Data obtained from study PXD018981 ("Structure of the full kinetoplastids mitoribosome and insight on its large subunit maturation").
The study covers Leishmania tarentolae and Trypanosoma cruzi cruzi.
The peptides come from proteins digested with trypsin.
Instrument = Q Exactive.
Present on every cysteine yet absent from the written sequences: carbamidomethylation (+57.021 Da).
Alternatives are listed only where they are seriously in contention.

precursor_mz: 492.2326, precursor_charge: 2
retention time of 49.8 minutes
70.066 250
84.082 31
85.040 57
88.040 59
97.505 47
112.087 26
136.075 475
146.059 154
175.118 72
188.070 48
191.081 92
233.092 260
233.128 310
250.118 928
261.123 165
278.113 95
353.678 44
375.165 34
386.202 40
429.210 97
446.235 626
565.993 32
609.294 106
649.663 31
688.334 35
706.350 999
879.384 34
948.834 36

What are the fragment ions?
[(70.066, "imm. P"), (112.087, "imm. R-NH3"), (136.075, "imm. Y"), (175.118, "y1"), (233.128, "internal-YP-CO"), (250.118, "a2"), (261.123, "internal-YP"), (278.113, "b2"), (353.678, "y6++"), (375.165, "b3"), (429.210, "y4-NH3"), (446.235, "y4"), (609.294, "y5"), (688.334, "y6-H2O"), (706.350, "y6")]

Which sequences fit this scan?
NYPYPSSR [high]

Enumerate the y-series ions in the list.
y1, y4, y5 and y6.

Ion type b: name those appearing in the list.
b2 and b3.

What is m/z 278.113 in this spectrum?
m/z 278.113 = b2; the first 2 residues (NY), charge 1+.

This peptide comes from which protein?
Uncharacterized protein (LtaPh_2612500, A0A640KK99, Leishmania tarentolae), residues 183 to 190; number of other genes with the same peptide: 4.